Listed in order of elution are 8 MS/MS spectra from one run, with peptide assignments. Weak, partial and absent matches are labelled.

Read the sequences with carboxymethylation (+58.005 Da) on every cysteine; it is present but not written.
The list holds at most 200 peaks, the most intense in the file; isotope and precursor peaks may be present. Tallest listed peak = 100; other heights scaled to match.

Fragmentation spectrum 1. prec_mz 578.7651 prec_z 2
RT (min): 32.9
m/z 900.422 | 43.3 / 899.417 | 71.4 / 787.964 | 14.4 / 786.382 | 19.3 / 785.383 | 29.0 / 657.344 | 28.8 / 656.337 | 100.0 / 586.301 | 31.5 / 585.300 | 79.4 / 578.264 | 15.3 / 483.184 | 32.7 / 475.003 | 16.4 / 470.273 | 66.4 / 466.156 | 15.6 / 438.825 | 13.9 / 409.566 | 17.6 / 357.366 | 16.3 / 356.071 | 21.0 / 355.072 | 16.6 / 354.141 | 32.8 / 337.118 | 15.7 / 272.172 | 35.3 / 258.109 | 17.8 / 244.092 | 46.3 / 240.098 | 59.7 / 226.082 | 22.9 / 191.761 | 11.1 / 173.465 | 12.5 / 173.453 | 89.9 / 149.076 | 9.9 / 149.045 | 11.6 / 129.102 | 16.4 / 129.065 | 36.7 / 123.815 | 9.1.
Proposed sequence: EQNEAS(+27.99)PTPR
Estimated probability: 90%
Matched peaks:
m/z 272.172: y2
m/z 470.273: y4
m/z 585.300: y5
m/z 656.337: y6
m/z 785.383: y7
m/z 899.417: y8
m/z 258.109: b2
m/z 240.098: b2-H2O
m/z 354.141: b3-H2O
m/z 483.184: b4-H2O
m/z 226.082: NE-H2O internal
m/z 244.092: NE internal
m/z 586.301: y5 isotope
m/z 657.344: y6 isotope
m/z 786.382: y7 isotope
m/z 900.422: y8 isotope

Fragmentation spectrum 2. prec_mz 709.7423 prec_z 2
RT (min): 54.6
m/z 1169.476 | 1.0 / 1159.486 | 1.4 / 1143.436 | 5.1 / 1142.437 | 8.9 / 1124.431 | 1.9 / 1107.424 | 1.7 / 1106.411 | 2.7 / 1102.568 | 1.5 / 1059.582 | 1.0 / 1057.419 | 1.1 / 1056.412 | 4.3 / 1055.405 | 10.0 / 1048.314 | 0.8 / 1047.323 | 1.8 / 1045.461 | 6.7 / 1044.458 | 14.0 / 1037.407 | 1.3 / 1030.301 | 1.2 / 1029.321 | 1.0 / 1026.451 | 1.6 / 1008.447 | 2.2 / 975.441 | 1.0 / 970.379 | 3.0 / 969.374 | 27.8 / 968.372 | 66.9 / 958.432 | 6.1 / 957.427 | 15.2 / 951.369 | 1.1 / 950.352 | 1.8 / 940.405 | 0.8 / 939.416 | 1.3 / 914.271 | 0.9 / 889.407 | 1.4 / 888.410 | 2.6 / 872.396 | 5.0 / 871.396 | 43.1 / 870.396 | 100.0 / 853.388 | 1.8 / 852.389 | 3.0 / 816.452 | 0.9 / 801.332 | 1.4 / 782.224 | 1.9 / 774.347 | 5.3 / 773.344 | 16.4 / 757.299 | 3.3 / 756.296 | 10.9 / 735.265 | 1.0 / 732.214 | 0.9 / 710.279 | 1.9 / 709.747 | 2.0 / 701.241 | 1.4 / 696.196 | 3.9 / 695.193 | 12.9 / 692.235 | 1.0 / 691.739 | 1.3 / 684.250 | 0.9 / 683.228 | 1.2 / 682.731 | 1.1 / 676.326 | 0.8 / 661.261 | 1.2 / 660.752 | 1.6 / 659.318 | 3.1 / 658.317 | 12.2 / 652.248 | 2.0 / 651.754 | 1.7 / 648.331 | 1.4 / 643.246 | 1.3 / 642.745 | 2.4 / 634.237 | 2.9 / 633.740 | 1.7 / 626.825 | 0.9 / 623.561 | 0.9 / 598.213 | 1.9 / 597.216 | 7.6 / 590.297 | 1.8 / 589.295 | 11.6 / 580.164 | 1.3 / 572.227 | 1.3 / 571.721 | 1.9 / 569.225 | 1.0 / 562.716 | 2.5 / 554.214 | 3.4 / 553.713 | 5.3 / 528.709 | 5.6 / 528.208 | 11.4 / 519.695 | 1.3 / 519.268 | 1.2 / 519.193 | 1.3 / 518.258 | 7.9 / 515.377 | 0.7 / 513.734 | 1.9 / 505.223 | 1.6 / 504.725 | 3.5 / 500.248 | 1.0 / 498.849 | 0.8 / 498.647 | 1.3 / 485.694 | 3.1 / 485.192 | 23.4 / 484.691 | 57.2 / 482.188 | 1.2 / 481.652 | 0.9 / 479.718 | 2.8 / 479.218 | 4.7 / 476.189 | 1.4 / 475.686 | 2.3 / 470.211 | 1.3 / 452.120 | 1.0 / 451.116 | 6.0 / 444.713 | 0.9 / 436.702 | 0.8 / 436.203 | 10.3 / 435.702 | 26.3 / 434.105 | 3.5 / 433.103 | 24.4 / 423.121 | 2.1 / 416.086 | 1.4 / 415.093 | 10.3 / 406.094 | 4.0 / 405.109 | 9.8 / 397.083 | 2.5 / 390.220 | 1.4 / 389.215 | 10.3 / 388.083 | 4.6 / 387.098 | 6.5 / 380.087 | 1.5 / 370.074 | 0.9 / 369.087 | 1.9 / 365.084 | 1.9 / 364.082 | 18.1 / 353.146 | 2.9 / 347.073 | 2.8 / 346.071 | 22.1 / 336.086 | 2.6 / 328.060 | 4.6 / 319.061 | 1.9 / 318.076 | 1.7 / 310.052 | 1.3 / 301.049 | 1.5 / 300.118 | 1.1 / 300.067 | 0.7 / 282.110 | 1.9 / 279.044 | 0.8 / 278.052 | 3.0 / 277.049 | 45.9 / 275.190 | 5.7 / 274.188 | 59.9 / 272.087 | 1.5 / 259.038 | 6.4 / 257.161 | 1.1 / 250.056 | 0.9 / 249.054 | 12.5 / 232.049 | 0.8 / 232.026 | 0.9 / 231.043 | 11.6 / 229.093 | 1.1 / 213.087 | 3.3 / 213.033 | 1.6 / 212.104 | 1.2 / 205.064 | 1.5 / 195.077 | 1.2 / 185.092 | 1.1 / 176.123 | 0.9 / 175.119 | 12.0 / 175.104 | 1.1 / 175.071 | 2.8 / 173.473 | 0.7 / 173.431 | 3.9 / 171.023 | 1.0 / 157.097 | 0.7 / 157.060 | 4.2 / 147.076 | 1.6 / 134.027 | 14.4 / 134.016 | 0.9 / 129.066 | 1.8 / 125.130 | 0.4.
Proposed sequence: CDSSPDS(+79.97)AEDVR
Estimated probability: 99%
Matched peaks:
m/z 175.119: y1
m/z 274.188: y2
m/z 389.215: y3
m/z 518.258: y4
m/z 589.295: y5
m/z 756.296: y6
m/z 968.372: y8
m/z 484.691: y8++
m/z 1055.405: y9
m/z 528.208: y9++
m/z 1142.437: y10
m/z 571.721: y10++
m/z 277.049: b2
m/z 364.082: b3
m/z 451.116: b4
m/z 257.161: y2-NH3
m/z 500.248: y4-H2O
m/z 658.317: y6-H3PO4
m/z 773.344: y7-H3PO4
m/z 870.396: y8-H3PO4
m/z 435.702: y8-H3PO4++
m/z 475.686: y8-H2O++
m/z 957.427: y9-H3PO4
m/z 479.218: y9-H3PO4++
m/z 1044.458: y10-H3PO4
m/z 1124.431: y10-H2O
m/z 562.716: y10-H2O++
m/z 1159.486: y11-H3PO4
m/z 259.038: b2-H2O
m/z 346.071: b3-H2O
m/z 433.103: b4-H2O
m/z 732.214: b7-H3PO4
m/z 1047.323: b10-H3PO4
m/z 134.027: a1
m/z 249.054: a2
m/z 336.086: a3
m/z 423.121: a4
m/z 660.752: parent-H3PO4++
m/z 709.747: parent++
m/z 147.076: SS-CO internal
m/z 157.060: SS-H2O internal
m/z 157.097: SP-CO internal
m/z 175.071: SS internal
m/z 185.092: SP internal
m/z 213.087: PD internal
m/z 282.110: SPD-H2O internal
m/z 300.118: SPD internal
m/z 380.087: PDS(+79.97) internal
m/z 580.164: PDS(+79.97)AE internal
m/z 695.193: PDS(+79.97)AED internal
m/z 176.123: y1 isotope
m/z 250.056: a2 isotope
m/z 275.190: y2 isotope
m/z 278.052: b2 isotope
m/z 347.073: b3-H2O isotope
m/z 365.084: b3 isotope
m/z 390.220: y3 isotope
m/z 434.105: b4-H2O isotope
m/z 436.203: y8-H3PO4++ isotope
m/z 436.702: y8-H3PO4++ 2nd isotope
m/z 452.120: b4 isotope
m/z 476.189: y8-H2O++ isotope
m/z 479.718: y9-H3PO4++ isotope
m/z 485.192: y8++ isotope
m/z 485.694: y8++ 2nd isotope
m/z 528.709: y9++ isotope
m/z 572.227: y10++ isotope
m/z 590.297: y5 isotope
m/z 659.318: y6-H3PO4 isotope
m/z 696.196: PDS(+79.97)AED internal isotope
m/z 757.299: y6 isotope
m/z 774.347: y7-H3PO4 isotope
m/z 871.396: y8-H3PO4 isotope
m/z 872.396: y8-H3PO4 2nd isotope
m/z 958.432: y9-H3PO4 isotope
m/z 969.374: y8 isotope
m/z 970.379: y8 2nd isotope
m/z 1045.461: y10-H3PO4 isotope
m/z 1056.412: y9 isotope
m/z 1057.419: y9 2nd isotope
m/z 1143.436: y10 isotope

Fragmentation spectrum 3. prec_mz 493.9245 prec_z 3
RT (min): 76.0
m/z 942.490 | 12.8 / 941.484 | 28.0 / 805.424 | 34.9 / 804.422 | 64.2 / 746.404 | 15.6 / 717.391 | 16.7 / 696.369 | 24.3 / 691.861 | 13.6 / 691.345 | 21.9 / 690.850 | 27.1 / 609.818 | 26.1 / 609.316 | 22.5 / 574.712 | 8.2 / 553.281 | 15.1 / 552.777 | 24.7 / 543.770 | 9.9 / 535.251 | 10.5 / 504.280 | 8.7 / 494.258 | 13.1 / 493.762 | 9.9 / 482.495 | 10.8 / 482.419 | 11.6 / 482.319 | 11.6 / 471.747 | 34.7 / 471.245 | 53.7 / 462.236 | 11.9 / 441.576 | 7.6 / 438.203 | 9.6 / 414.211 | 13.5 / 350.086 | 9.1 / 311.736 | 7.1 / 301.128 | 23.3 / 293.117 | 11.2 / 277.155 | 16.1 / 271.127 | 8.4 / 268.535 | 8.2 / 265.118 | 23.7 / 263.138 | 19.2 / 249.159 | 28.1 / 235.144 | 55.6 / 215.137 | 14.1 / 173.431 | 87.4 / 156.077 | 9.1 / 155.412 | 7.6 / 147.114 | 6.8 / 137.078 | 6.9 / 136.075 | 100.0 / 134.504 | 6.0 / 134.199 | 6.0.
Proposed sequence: VYIYHSSS(+27.99)GGLLR
Estimated probability: 45%
Not ruled out: VYIYHSS(+27.99)SGGLLR, probability 40%; other, probability 15%
Matched peaks under the best match:
m/z 717.391: y7
m/z 804.422: y8
m/z 941.484: y9
m/z 471.245: y9++
m/z 552.777: y10++
m/z 609.316: y11++
m/z 690.850: y12++
m/z 263.138: b2
m/z 462.236: y9-H2O++
m/z 543.770: y10-H2O++
m/z 235.144: a2
m/z 249.159: YI-CO internal
m/z 277.155: YI internal
m/z 301.128: YH internal
m/z 136.075: immonium Y
m/z 137.078: immonium Y isotope
m/z 471.747: y9++ isotope
m/z 553.281: y10++ isotope
m/z 609.818: y11++ isotope
m/z 805.424: y8 isotope
m/z 942.490: y9 isotope

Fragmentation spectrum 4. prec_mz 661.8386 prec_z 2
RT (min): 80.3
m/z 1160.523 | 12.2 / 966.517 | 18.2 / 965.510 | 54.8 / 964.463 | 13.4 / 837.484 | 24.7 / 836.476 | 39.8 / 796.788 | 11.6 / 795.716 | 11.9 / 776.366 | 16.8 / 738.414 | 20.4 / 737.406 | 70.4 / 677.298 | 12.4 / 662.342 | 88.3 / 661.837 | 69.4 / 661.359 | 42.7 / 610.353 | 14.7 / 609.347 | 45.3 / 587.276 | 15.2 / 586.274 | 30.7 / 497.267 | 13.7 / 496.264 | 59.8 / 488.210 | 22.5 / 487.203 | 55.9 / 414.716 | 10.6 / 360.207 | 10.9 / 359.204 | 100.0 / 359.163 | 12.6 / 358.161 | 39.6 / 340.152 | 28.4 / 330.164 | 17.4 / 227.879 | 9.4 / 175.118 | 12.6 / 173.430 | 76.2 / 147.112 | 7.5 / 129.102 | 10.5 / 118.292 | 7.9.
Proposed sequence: (+27.99)-ESLEVQIHPSR
Estimated probability: 85%
Not ruled out: ES(+27.99)LEVQIHPSR, probability 5%
Matched peaks under the best match:
m/z 175.118: y1
m/z 359.204: y3
m/z 496.264: y4
m/z 609.347: y5
m/z 737.406: y6
m/z 836.476: y7
m/z 965.510: y8
m/z 358.161: b3
m/z 487.203: b4
m/z 586.274: b5
m/z 340.152: b3-H2O
m/z 330.164: a3
m/z 661.837: parent++
m/z 359.163: b3 isotope
m/z 360.207: y3 isotope
m/z 488.210: b4 isotope
m/z 497.267: y4 isotope
m/z 587.276: b5 isotope
m/z 610.353: y5 isotope
m/z 662.342: parent++ isotope
m/z 738.414: y6 isotope
m/z 837.484: y7 isotope
m/z 966.517: y8 isotope

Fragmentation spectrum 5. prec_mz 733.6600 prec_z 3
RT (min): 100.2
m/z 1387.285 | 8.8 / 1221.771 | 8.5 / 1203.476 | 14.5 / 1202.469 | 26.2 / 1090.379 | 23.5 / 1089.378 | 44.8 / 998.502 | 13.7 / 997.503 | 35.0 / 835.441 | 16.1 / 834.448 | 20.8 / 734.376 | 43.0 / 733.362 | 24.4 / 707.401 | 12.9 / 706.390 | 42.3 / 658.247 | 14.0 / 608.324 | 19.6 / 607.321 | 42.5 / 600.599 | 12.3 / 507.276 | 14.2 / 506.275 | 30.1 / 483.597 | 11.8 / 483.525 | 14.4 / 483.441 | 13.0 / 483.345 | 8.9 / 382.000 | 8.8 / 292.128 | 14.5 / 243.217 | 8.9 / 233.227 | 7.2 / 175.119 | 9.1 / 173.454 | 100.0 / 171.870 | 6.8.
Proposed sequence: CPN(+0.98)GQVDSNDIYQVTPAYR
Estimated probability: 80%
Not ruled out: other, probability 20%
Matched peaks:
m/z 175.119: y1
m/z 506.275: y4
m/z 607.321: y5
m/z 706.390: y6
m/z 834.448: y7
m/z 997.503: y8
m/z 658.247: b6
m/z 1089.378: b10
m/z 1202.469: b11
m/z 292.128: YQ internal
m/z 507.276: y4 isotope
m/z 608.324: y5 isotope
m/z 998.502: y8 isotope
m/z 1090.379: b10 isotope
m/z 1203.476: b11 isotope

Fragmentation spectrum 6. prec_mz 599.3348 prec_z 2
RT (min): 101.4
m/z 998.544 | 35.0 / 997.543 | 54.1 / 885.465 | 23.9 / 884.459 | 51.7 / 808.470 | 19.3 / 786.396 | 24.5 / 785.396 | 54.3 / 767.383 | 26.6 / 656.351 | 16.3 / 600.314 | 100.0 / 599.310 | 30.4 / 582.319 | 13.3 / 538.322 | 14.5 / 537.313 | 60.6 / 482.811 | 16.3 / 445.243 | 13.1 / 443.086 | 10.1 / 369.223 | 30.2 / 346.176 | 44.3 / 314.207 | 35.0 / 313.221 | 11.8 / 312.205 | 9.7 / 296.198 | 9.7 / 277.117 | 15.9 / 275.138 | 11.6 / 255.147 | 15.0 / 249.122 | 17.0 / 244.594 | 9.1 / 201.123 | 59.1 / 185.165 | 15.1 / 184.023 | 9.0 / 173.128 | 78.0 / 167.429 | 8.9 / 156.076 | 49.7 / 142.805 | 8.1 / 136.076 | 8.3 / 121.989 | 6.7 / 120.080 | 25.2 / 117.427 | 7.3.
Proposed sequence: TVLVT(+27.99)WTPPR
Estimated probability: 90%
Matched peaks:
m/z 369.223: y3
m/z 656.351: y5
m/z 785.396: y6
m/z 884.459: y7
m/z 997.543: y8
m/z 201.123: b2
m/z 314.207: b3
m/z 255.147: y2-NH3
m/z 767.383: y6-H2O
m/z 296.198: b3-H2O
m/z 173.128: a2
m/z 786.396: y6 isotope
m/z 885.465: y7 isotope
m/z 998.544: y8 isotope

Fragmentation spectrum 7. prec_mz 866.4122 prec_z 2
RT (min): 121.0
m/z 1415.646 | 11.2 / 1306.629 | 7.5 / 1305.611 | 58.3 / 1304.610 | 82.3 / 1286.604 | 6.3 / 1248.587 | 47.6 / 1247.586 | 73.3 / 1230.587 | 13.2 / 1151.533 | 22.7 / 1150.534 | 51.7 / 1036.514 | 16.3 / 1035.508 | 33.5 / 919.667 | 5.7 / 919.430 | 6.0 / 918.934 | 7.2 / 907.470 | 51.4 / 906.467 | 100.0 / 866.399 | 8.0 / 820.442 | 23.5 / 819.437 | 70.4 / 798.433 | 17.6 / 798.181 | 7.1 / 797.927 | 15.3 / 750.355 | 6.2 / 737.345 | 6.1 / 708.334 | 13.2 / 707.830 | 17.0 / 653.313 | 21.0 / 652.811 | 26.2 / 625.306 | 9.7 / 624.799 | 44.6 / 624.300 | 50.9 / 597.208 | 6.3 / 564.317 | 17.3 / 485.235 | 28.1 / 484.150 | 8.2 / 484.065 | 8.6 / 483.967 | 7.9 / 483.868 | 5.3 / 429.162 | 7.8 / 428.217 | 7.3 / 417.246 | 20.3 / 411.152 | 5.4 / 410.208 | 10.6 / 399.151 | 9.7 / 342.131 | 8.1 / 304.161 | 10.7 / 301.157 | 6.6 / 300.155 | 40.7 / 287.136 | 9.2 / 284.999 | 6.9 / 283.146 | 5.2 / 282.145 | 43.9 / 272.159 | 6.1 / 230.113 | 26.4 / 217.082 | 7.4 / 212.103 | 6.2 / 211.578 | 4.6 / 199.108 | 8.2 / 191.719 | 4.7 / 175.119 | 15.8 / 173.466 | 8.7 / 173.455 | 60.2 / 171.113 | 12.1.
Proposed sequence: (+27.99)-GITQGPDESPSAFLER
Estimated probability: 60%
Not ruled out: GIT(+27.99)QGPDESPSAFLER, probability 25%; other, probability 15%
Matched peaks under the best match:
m/z 175.119: y1
m/z 304.161: y2
m/z 417.246: y3
m/z 564.317: y4
m/z 819.437: y7
m/z 906.467: y8
m/z 1035.508: y9
m/z 1150.534: y10
m/z 1247.586: y11
m/z 624.300: y11++
m/z 1304.610: y12
m/z 652.811: y12++
m/z 199.108: b2
m/z 300.155: b3
m/z 428.217: b4
m/z 485.235: b5
m/z 287.136: y2-NH3
m/z 1286.604: y12-H2O
m/z 1415.646: y13-NH3
m/z 707.830: y13-H2O++
m/z 282.145: b3-H2O
m/z 410.208: b4-H2O
m/z 171.113: a2
m/z 272.159: a3
m/z 212.103: TQ-H2O internal
m/z 217.082: ES internal
m/z 230.113: TQ internal
m/z 342.131: PDE internal
m/z 399.151: GPDE internal
m/z 429.162: PDES internal
m/z 283.146: b3-H2O isotope
m/z 301.157: b3 isotope
m/z 624.799: y11++ isotope
m/z 625.306: y11++ 2nd isotope
m/z 653.313: y12++ isotope
m/z 708.334: y13-H2O++ isotope
m/z 820.442: y7 isotope
m/z 907.470: y8 isotope
m/z 1036.514: y9 isotope
m/z 1151.533: y10 isotope
m/z 1248.587: y11 isotope
m/z 1305.611: y12 isotope

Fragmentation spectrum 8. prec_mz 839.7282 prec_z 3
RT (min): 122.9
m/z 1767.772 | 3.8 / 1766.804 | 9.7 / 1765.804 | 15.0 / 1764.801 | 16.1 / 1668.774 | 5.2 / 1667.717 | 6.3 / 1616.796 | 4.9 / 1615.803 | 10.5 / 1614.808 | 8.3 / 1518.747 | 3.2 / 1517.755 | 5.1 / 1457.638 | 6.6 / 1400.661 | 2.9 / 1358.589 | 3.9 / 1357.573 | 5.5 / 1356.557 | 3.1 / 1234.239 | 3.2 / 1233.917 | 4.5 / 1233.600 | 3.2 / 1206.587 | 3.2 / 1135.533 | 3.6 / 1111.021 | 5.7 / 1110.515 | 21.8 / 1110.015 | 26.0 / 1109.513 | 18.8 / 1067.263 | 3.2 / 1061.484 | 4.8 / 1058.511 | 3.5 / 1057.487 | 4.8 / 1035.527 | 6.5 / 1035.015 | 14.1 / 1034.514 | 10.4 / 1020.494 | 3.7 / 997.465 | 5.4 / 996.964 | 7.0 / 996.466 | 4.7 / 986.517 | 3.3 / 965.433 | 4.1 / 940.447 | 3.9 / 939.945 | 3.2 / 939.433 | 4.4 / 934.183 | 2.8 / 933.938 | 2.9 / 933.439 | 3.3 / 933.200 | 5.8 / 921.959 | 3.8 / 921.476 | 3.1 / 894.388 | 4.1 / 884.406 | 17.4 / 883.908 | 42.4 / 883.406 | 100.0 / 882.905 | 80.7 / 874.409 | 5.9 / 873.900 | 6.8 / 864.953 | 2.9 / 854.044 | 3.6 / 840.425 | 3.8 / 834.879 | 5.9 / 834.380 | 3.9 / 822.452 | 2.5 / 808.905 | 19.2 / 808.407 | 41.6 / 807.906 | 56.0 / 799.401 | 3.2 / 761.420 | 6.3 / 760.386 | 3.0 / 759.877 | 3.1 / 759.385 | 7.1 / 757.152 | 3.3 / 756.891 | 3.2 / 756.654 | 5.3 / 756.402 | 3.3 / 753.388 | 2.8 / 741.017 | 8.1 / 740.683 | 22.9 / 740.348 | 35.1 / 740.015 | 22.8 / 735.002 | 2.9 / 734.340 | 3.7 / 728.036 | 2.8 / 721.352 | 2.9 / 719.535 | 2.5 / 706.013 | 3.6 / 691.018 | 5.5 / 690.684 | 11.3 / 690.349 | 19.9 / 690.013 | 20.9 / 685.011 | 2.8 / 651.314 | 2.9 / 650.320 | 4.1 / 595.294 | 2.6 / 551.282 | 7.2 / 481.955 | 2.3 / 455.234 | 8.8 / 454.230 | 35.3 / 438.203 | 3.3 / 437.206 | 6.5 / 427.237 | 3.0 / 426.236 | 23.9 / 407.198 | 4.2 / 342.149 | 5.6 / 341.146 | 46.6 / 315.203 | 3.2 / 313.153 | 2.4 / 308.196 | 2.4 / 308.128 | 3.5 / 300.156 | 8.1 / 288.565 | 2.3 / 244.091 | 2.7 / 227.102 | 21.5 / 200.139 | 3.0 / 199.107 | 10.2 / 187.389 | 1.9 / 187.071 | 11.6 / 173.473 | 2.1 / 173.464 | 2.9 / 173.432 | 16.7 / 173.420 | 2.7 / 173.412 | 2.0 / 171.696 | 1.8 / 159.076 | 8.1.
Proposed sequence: unidentified

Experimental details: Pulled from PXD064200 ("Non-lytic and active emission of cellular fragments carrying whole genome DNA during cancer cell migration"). The analysed material came from Mus musculus. The peptides come from proteins digested with trypsin. MS used: Orbitrap Fusion.